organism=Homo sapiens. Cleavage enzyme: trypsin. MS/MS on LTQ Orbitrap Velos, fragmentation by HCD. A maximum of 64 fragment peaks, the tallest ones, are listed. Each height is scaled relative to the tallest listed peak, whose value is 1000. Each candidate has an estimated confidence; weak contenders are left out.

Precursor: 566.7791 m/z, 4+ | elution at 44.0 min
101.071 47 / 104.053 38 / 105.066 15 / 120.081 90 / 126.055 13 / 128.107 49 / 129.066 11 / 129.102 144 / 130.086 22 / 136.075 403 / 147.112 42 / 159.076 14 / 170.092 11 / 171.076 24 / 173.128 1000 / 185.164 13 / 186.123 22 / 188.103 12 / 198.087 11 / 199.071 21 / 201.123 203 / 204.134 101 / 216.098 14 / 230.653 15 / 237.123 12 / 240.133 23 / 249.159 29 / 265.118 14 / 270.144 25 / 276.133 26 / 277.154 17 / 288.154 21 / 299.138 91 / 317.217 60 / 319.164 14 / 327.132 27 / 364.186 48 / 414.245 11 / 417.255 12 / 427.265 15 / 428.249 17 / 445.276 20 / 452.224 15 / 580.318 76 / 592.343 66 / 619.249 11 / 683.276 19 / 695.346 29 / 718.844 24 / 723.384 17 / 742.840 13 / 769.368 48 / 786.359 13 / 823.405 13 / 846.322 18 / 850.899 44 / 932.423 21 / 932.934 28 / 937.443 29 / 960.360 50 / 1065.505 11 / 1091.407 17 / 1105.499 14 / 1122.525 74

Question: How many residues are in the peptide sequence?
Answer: 20 residues long.

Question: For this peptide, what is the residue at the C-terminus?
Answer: It is lysine (K).

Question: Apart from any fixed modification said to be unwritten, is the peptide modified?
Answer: No reportable modification.

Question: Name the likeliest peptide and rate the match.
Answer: {"SISLYYTGEKGQNQDYRGGK": 0.99}

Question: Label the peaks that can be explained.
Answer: 147.11 y1 +K | 204.13 y2 +G | 417.26 y4 +RG | 580.32 y5 +Y | 695.35 y6 +D | 823.41 y7 +Q | 937.44 y8 +N | 1065.51 y9 +Q | 1122.53 y10 +G | 718.84 y13++ +GEK | 769.37 y14++ +T | 850.90 y15++ +Y | 932.42 y16++ +Y | 201.12 b2 +SI | 288.15 b3 +S | 129.10 y1-H2O | 130.09 y1-NH3 | 186.12 y2-H2O | 1105.50 y10-NH3 | 270.14 b3-H2O | 173.13 a2 | 159.08 TG internal | 237.12 YT-CO internal | 249.16 LY-CO internal | 265.12 YT internal | 277.15 LY internal | 299.14 YY-CO internal | 327.13 YY internal | 364.19 SLY internal | 101.07 Q immonium | 136.08 Y immonium
Looks chimeric with: QSSSSRDDNMFQIGK (3+), giving 216.10 b2 | 317.22 y3 | 445.28 y4 | 592.34 y5 | 723.38 y6